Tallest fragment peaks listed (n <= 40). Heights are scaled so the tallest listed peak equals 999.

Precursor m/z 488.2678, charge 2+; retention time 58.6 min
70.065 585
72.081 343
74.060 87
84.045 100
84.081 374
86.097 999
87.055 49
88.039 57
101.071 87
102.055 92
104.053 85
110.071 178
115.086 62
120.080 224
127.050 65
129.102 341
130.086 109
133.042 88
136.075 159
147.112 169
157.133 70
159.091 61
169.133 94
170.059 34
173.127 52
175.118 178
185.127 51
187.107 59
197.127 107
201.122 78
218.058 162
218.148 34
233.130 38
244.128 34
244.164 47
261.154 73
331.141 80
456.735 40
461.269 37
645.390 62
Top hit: C[Carbamidomethyl]GIALSLNK
Confidence: confident
Formula: C41H74N12O13S
Matched intensity: 46%
Protein: GCN1 activator of EIF2AK4 (GCN1, A0A671VTA2)
Residues: 1223-1231
Protein's organism: Sparus aurata
Residues the ladder does not order: C1-G2, A4-L5, S6-L7
Assigned peaks:
70.065 585 unassigned
72.081 343 unassigned
74.060 87 unassigned
84.045 100 unassigned
84.081 374 imm K-NH3
86.097 999 imm L/I
87.055 49 imm N
88.039 57 unassigned
101.071 87 unassigned
102.055 92 unassigned
104.053 85 unassigned
110.071 178 unassigned
115.086 62 unassigned
120.080 224 unassigned
127.050 65 unassigned
129.102 341 y1-H2O
130.086 109 y1-NH3
133.042 88 a1
136.075 159 unassigned
147.112 169 y1
157.133 70 unassigned
159.091 61 unassigned
169.133 94 unassigned
170.059 34 unassigned
173.127 52 unassigned
175.118 178 unassigned
185.127 51 unassigned
187.107 59 unassigned
197.127 107 unassigned
201.122 78 unassigned
218.058 162 b2
218.148 34 unassigned
233.130 38 unassigned
244.128 34 y2-NH3
244.164 47 unassigned
261.154 73 y2
331.141 80 b3
456.735 40 unassigned
461.269 37 y4
645.390 62 y6

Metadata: The origin of the sample is Sparus aurata. The sample: material: skin mucus; treatment: hypoxia. For digestion, trypsin was used. MS/MS acquired on Q Exactive.